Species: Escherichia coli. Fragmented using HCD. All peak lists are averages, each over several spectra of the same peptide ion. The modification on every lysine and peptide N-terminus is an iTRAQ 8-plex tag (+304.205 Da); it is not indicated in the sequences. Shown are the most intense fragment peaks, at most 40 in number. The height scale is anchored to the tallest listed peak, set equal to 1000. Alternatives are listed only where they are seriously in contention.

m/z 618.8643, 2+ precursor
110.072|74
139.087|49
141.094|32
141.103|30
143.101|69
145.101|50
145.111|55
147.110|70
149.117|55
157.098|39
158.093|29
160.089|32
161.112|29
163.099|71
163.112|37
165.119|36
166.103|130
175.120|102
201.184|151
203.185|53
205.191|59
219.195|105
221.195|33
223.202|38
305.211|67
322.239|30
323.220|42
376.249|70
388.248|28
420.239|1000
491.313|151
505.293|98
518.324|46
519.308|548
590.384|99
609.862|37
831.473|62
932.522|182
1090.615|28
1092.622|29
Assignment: TGTITLGNR, fairly confident, 90%
Bond coverage: 2 of 8
From protein: Potassium-transporting ATPase ATP-binding subunit (kdpB, P03960)
Species: Escherichia coli
Peak labels:
| m/z | ion |
|---|---|
| 158.093 | y1-NH3 |
| 175.120 | y1 |
| 305.211 | whole tag |
| 609.862 | p-H2O++ |
| 831.473 | y8 |